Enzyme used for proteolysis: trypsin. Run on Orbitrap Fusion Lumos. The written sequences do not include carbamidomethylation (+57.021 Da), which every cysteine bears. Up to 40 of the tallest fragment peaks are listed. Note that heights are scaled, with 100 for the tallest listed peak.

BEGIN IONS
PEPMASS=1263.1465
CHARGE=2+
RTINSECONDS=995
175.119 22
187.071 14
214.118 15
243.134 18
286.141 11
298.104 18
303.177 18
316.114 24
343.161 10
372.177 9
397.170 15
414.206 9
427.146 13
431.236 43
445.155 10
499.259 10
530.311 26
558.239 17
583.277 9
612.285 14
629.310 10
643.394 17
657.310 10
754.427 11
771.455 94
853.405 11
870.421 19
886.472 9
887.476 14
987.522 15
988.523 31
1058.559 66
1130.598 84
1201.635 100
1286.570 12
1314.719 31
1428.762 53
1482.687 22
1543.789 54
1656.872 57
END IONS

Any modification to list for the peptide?
No reportable modification.

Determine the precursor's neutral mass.
2524.278 Da, from (m/z − 1.00728) × 2.

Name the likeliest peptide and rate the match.
LEEGEVNVLDNLAAATDQLVQQR 99%

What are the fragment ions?
175.12,y1
214.12,internal AAA
243.13,b2
286.14,internal GEV
298.10,internal EEG-H2O
303.18,y2
316.11,internal EEG
343.16,internal EVN
372.18,b3
414.21,y3-NH3
431.24,y3
445.16,internal EEGE
558.24,b5
629.31,a6
643.39,y5
657.31,b6
754.43,y6-NH3
771.46,y6
870.42,b8
886.47,y7
987.52,y8
1058.56,y9

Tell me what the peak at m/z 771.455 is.
The peak at m/z 771.455 is y6: the last 6 residues (QLVQQR), charge 1+.

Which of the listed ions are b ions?
b2, b3, b5, b6 and b8.

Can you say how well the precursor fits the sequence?
The error is +0.6 ppm relative to the theoretical m/z of 1263.1457.